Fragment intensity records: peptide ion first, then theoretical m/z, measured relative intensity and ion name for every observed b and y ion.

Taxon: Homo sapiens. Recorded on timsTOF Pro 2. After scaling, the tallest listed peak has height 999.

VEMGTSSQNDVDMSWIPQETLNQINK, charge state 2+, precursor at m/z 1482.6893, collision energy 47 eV
  261.156 [999] [y2]
  616.341 [381] [y5]
  729.425 [134] [y6]
  830.473 [381] [y7]
  1049.420 [639] [b10]
  1148.489 [463] [b11]
  1184.627 [515] [y10]
  1483.790 [679] [y12]

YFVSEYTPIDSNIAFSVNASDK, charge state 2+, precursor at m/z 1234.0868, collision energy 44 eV
  420.209 [999] [y4]
  720.352 [867] [y7]
  789.345 [905] [b6]
  890.393 [886] [b7]
  938.458 [792] [y9]

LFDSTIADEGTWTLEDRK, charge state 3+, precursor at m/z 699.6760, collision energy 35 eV
  303.214 [570] [y2]
  376.187 [211] [b3]
  381.211 [619] [y6(2+)]
  418.241 [633] [y3]
  524.775 [500] [y8(2+)]
  547.283 [331] [y4]
  553.285 [563] [y9(2+)]
  564.266 [415] [b5]
  617.807 [886] [y10(2+)]
  660.367 [520] [y5]
  675.320 [401] [y11(2+)]
  677.350 [310] [b6]
  710.839 [999] [y12(2+)]
  761.415 [492] [y6]
  767.381 [415] [y13(2+)]
  817.905 [478] [y14(2+)]
  861.421 [394] [y15(2+)]
  918.934 [781] [y16(2+)]
  947.495 [366] [y7]
  992.457 [612] [b9]
  992.468 [450] [y17(2+)]
  1048.542 [169] [y8]
  1105.564 [500] [y9]
  1234.606 [415] [y10]
  1349.633 [324] [y11]
  1420.670 [387] [y12]
  1533.754 [345] [y13]

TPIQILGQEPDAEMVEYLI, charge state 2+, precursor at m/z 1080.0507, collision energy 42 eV
  440.250 [907] [b4]
  553.334 [712] [b5]
  636.360 [861] [y5]
  666.419 [689] [b6]
  851.499 [494] [b8]
  896.443 [276] [y7]
  980.541 [712] [b9]
  1077.594 [574] [b10]
  1179.560 [700] [y10]
  1263.658 [299] [b12]
  1308.603 [253] [y11]
  1622.809 [999] [b15]

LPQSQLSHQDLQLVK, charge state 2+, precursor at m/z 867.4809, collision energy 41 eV
  246.181 [737] [y2]
  339.203 [999] [b3]
  359.265 [323] [y3]
  487.324 [535] [y4]
  554.293 [585] [b5]
  600.408 [333] [y5]
  667.377 [827] [b6]
  715.435 [827] [y6]
  754.409 [434] [b7]
  843.493 [757] [y7]
  980.552 [313] [y8]
  1019.527 [91] [b9]
  1067.584 [596] [y9]
  1180.668 [101] [y10]
  1247.638 [545] [b11]
  1375.696 [182] [b12]

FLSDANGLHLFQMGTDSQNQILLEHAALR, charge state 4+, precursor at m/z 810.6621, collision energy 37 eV
  261.160 [654] [b2]
  288.203 [492] [y2]
  348.192 [867] [b3]
  430.277 [88] [y4]
  463.219 [492] [b4]
  478.235 [389] [b9(2+)]
  518.319 [595] [y9(2+)]
  567.336 [309] [y5]
  639.370 [375] [y11(2+)]
  672.341 [705] [b12(2+)]
  696.379 [404] [y6]
  705.320 [235] [b7]
  737.861 [426] [b13(2+)]
  746.915 [551] [y13(2+)]
  804.429 [639] [y14(2+)]
  809.463 [624] [y7]
  883.463 [595] [y16(2+)]
  922.547 [999] [y8]
  948.983 [485] [y17(2+)]
  955.463 [235] [b9]
  1013.013 [610] [y18(2+)]
  1035.631 [478] [y9]
  1086.547 [287] [y19(2+)]
  1211.618 [411] [y21(2+)]
  1215.616 [448] [b11]
  1277.732 [389] [y11]
  1343.674 [529] [b12]

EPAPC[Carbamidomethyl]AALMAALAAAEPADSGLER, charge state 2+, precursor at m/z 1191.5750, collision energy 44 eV
  1115.533 [403] [y11]
  1186.570 [491] [y12]
  1267.617 [666] [b13]
  1338.654 [999] [b14]
  1370.691 [701] [y14]

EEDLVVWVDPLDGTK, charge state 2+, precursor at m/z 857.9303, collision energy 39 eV
  305.182 [168] [y3]
  374.119 [999] [b3]
  420.209 [223] [y4]
  487.203 [945] [b4]
  586.272 [266] [b5]
  630.346 [402] [y6]
  685.340 [179] [b6]
  745.373 [266] [y7]
  844.441 [451] [y8]
  871.420 [206] [b7]
  970.488 [141] [b8]
  1030.520 [548] [y9]
  1129.589 [364] [y10]
  1228.657 [125] [y11]
  1341.741 [195] [y12]
  1410.679 [212] [b12]